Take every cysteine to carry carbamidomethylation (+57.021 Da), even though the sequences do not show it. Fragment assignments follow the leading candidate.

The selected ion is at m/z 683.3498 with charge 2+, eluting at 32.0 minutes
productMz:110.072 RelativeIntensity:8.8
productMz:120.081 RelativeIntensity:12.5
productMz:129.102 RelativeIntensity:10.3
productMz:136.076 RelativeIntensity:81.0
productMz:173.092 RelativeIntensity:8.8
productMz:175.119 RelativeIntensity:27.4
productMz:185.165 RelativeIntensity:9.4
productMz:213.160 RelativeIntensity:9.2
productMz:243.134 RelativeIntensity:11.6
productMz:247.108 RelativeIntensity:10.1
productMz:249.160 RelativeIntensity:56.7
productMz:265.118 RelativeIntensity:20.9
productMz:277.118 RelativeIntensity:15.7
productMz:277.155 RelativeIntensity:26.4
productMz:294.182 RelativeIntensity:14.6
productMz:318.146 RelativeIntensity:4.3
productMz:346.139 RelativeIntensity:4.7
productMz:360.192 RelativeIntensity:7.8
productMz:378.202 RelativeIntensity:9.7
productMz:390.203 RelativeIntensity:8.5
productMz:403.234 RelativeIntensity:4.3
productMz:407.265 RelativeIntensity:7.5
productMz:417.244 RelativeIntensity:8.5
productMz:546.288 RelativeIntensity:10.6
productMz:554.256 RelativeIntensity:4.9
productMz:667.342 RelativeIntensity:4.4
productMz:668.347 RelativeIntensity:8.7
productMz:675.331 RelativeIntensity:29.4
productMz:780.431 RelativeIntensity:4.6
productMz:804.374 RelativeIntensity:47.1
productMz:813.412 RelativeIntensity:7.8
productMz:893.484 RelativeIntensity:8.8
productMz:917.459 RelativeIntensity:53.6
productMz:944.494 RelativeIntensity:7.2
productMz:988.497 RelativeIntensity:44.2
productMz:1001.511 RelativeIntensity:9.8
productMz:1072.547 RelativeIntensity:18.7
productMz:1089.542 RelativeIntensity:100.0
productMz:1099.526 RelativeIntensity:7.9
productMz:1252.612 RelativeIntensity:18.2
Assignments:
mz,ion
175.119,y1 +R
417.244,y3 +IE
546.288,y4 +E
675.331,y5 +E
804.374,y6 +E
917.459,y7 +L
988.497,y8 +A
1089.542,y9 +T
1252.612,y10 +Y
277.155,b2 +IY
378.202,b3 +T
360.192,b3-H2O
249.160,a2
173.092,internal TA
243.134,internal LE
247.108,internal YT-H2O
265.118,internal YT
136.076,imm Y
Candidate peptides: {"IYTALEEEIER": 0.99}
Chemical formula: C60H96N14O22; Calculated monoisotopic mass: 1364.6824 Da; Share of listed intensity explained: 75%; Bond coverage: 9 of 10; From protein: Heme oxygenase 1 (Hmox1, P14901); Location: 57-67

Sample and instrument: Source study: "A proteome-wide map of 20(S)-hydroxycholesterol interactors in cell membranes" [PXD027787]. Sample from Mus musculus. Protein digestion was performed with trypsin. Peptides were fragmented with HCD.